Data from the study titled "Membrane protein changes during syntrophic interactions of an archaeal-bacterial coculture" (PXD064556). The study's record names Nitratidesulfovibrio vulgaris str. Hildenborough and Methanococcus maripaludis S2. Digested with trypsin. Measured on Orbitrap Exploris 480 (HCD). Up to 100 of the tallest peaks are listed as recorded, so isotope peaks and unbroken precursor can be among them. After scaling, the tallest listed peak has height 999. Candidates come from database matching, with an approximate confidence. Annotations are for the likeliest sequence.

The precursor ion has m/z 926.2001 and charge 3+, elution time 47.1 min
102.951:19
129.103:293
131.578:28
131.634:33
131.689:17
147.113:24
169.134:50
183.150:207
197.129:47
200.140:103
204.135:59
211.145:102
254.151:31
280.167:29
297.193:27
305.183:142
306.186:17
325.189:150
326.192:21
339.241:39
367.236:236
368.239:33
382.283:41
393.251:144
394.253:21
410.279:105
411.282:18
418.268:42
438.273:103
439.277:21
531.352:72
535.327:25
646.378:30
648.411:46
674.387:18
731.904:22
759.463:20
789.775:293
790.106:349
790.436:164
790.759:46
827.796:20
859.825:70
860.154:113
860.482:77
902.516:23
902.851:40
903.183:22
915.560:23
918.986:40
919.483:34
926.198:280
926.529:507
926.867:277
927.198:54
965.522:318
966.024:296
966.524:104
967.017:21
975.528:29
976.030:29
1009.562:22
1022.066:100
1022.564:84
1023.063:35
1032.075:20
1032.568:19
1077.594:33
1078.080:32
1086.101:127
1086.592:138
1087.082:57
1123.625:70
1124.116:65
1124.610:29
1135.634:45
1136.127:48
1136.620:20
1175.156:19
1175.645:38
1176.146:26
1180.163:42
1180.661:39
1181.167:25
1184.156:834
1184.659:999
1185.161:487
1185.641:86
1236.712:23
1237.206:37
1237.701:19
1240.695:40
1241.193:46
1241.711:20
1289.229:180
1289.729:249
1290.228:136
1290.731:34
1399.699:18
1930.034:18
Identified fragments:
m/z 129.103: y(1)-18
m/z 147.113: y(1)
m/z 183.150: internal-PI-28
m/z 197.129: b(4)-17(2+)
m/z 200.140: b(2)
m/z 204.135: y(2)
m/z 211.145: internal-PI
m/z 280.167: b(3)-17
m/z 297.193: b(3)
m/z 305.183: y(3)
m/z 306.186: y(3) 13C
m/z 325.189: internal-PVQ
m/z 326.192: internal-PVQ 13C
m/z 339.241: internal-KPI
m/z 382.283: a(4)
m/z 393.251: b(4)-17
m/z 394.253: b(4)-17 13C
m/z 410.279: b(4)
m/z 411.282: b(4) 13C
m/z 418.268: y(4)
m/z 438.273: internal-IPVQ
m/z 439.277: internal-IPVQ 13C
m/z 531.352: y(5)
m/z 535.327: internal-PIPVQ
m/z 646.378: y(6)
m/z 648.411: internal-PIPVQL
m/z 674.387: y(12)(2+)
m/z 731.904: y(13)(2+)
m/z 759.463: y(7)
m/z 859.825: y(24)(3+)
m/z 860.154: y(24)(3+) 13C
m/z 860.482: y(24)(3+) 13C2
m/z 902.516: y(25)(3+)
m/z 902.851: y(25)(3+) 13C
m/z 903.183: y(25)(3+) 13C2
m/z 915.560: y(9)
m/z 926.198: parent(3+)
m/z 926.529: parent(3+) 13C
m/z 926.867: parent(3+) 13C2
m/z 927.198: parent(3+) 13C3
m/z 965.522: y(18)(2+)
m/z 966.024: y(18)(2+) 13C
m/z 966.524: y(18)(2+) 13C2
m/z 967.017: y(18)(2+) 13C3
m/z 1009.562: b(19)(2+)
m/z 1022.066: y(19)(2+)
m/z 1022.564: y(19)(2+) 13C
m/z 1023.063: y(19)(2+) 13C2
m/z 1077.594: y(20)-17(2+)
m/z 1086.101: y(20)(2+)
m/z 1123.625: b(21)(2+)
m/z 1135.634: y(21)(2+)
m/z 1136.127: y(21)(2+) 13C
m/z 1136.620: y(21)(2+) 13C2
m/z 1175.156: y(22)-18(2+)
m/z 1175.645: y(22)-17(2+)
m/z 1176.146: y(22)-17(2+) 13C
m/z 1180.163: b(22)(2+)
m/z 1180.661: b(22)(2+) 13C
m/z 1181.167: b(22)(2+) 13C2
m/z 1184.156: y(22)(2+)
m/z 1184.659: y(22)(2+) 13C
m/z 1185.161: y(22)(2+) 13C2
m/z 1236.712: b(23)(2+)
m/z 1237.206: b(23)(2+) 13C
m/z 1237.701: b(23)(2+) 13C2
m/z 1240.695: y(23)(2+)
m/z 1241.193: y(23)(2+) 13C
m/z 1289.229: y(24)(2+)
m/z 1289.729: y(24)(2+) 13C
m/z 1290.228: y(24)(2+) 13C2
m/z 1290.731: y(24)(2+) 13C3
m/z 1930.034: y(18)
Rank 1: AKPIPVQLPIGAEDRFEGVIDLITGK
Confidence in the match: almost certain
Formula: C127H210N32O37
Monoisotopic mass: 2775.5535 Da
Mass error: +9.0 ppm
Cleavages seen: 18 of 25
Organism: Nitratidesulfovibrio vulgaris
Measured neutral mass: 2775.578 Da
Order not shown by the fragments: P9-E13, R15-E17, G18-V19